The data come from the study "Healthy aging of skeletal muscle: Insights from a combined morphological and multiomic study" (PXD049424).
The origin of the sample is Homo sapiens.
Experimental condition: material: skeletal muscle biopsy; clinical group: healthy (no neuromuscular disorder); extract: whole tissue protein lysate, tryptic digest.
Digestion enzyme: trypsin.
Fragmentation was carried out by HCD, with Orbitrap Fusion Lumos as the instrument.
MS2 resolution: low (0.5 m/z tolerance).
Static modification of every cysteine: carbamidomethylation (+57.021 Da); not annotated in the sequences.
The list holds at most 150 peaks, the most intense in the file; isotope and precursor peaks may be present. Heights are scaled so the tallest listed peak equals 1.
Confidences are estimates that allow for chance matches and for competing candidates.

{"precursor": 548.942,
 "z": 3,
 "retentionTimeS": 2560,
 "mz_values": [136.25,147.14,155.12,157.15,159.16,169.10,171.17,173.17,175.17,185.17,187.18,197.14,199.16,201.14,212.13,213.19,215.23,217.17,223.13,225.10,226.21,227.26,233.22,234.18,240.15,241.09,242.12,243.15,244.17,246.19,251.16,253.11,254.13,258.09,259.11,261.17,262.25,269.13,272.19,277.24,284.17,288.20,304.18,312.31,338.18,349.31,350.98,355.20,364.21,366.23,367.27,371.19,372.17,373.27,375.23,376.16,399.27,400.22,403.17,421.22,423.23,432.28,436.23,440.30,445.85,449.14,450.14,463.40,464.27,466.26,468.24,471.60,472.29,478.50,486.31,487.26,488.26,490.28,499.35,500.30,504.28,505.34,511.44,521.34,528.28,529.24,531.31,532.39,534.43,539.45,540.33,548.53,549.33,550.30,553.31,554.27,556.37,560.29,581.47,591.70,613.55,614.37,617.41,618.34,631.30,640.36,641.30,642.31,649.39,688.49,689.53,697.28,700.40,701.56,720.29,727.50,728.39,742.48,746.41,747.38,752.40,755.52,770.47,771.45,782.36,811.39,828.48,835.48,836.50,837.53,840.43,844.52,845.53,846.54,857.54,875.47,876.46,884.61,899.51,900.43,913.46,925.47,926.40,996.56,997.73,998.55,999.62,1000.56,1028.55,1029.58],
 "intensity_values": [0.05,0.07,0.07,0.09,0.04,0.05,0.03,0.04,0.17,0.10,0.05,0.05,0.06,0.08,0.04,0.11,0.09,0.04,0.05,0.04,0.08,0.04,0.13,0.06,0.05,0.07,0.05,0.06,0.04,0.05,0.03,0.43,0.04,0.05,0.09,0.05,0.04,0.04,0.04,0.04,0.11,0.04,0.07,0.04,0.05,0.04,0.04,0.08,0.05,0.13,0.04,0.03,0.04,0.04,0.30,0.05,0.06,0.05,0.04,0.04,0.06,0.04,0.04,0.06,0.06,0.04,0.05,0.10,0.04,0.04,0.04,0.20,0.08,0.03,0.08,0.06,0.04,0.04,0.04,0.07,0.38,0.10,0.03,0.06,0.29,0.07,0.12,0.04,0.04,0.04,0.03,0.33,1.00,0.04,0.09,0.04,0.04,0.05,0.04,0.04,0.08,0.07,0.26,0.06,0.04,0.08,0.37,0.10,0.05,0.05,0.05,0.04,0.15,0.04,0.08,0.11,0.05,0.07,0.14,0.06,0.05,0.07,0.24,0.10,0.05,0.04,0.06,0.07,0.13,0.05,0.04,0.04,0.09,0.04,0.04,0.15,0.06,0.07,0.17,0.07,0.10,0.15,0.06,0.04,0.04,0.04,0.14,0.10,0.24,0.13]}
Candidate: RIEELEEEIEAER 50%; or RIEELEEELEAER 50%
Fragment assignments for the first candidate: {"253.11": "y4^2 or b2-NH3", "504.28": "y4", "641.30": "b5", "375.23": "y3", "528.28": "b4", "617.41": "y5", "770.47": "b6", "1028.55": "b8", "175.17": "y1", "899.51": "b7", "875.47": "y7", "746.41": "y6", "1029.58": "b8 13C", "771.45": "b6 13C", "642.31": "b5 13C", "505.34": "y4 13C", "157.15": "y1-H2O", "486.31": "y4-H2O", "304.18": "y2", "900.43": "b7 13C", "529.24": "b4 13C", "618.34": "y5 13C", "747.38": "y6 13C", "399.27": "b3", "876.46": "y7 13C", "688.49": "y11^2", "376.16": "y3 13C", "511.44": "b4-NH3", "371.19": "a3"}